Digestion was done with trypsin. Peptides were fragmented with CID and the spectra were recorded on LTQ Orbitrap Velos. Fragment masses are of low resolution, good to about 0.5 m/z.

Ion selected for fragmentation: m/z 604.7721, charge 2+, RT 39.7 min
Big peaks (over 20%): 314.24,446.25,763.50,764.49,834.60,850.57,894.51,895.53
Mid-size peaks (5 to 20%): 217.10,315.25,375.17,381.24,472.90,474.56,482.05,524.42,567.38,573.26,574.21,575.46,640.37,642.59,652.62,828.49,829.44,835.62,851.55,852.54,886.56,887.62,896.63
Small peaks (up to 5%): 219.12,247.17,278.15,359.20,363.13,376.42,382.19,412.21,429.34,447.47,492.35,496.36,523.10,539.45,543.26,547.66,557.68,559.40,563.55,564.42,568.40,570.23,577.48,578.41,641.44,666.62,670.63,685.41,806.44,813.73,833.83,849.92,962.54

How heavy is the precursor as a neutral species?
By the relation M = (m/z − 1.00728) × 2, M is 1207.530 Da.

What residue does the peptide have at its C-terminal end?
Histidine, i.e. H.

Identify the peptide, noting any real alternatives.
- DMQAPVGEPQH | 99%

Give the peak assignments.
y3 at 381.24; y5 at 567.38; y7 at 763.50; y8 at 834.60; y9 at 962.54; b2 at 247.17; b3 at 375.17; b4 at 446.25; b5 at 543.26; b8 at 828.49; y4-18 at 492.35; y9-18^2 at 472.90; b4-17 at 429.34; a2 at 219.12; y3 iso1 at 382.19; y5 iso1 at 568.40; y7 iso1 at 764.49; y8 iso1 at 835.62

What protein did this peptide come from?
HTH domain-containing protein (FQA18_02045, A0A6C0UTW8), residues 167 to 177; the same sequence is also encoded elsewhere (other genes: 1).